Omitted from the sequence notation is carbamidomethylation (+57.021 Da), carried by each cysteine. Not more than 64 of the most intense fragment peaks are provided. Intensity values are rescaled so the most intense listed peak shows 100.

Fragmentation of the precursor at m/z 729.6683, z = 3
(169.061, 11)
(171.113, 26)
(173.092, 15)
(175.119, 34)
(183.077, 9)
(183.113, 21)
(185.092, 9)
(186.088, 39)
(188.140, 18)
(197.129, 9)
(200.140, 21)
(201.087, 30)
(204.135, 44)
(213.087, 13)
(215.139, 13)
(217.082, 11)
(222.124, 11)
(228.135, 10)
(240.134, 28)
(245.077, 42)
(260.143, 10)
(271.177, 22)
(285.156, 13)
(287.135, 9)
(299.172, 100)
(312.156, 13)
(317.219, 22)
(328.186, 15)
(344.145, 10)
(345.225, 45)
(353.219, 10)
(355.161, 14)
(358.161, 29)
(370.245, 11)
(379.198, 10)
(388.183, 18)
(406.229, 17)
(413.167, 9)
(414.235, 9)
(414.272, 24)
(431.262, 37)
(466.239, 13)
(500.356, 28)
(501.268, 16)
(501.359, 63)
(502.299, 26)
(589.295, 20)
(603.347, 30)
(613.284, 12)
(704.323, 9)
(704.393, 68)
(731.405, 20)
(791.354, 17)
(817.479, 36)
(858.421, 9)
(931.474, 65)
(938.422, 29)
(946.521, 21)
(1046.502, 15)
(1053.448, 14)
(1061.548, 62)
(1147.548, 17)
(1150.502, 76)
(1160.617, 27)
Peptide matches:
#1 EKDEIYMKPDFSDEDGIR: 0.90
Modifications: none | Elemental formula: C94H143N23O35S | Precursor mass error: -0.3 ppm | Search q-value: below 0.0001 | Precursor neutral mass: 2185.983 Da
Fragment annotation: 1150.50 (y10); 345.23 (y3); 175.12 (y1); 938.42 (y8); 358.16 (internal DEI); 240.13 (b2-H2O); 271.18 (y2-NH3); 589.30 (y5); 791.35 (y7); 355.16 (b3-H2O); 1053.45 (y9); 704.32 (y6)
Further peaks fit a co-eluting peptide: LGQVDEITTANIGK/2 at m/z 729.89, with 171.11 (b2); 204.14 (y2); 299.17 (b3); 317.22 (y3); 431.26 (y4); 502.30 (y5); 603.35 (y6); 704.39 (y7); 817.48 (y8); 946.52 (y9); 1061.55 (y10); 1160.62 (y11)

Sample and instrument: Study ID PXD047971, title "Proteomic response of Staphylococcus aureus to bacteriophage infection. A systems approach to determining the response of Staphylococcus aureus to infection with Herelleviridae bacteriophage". The biological material was derived from Staphylococcus aureus. The sample: strain: SA191REV (sequence type 239); material: cells; medium: LB. The proteins had been digested by trypsin. Spectrometer: Q Exactive HF.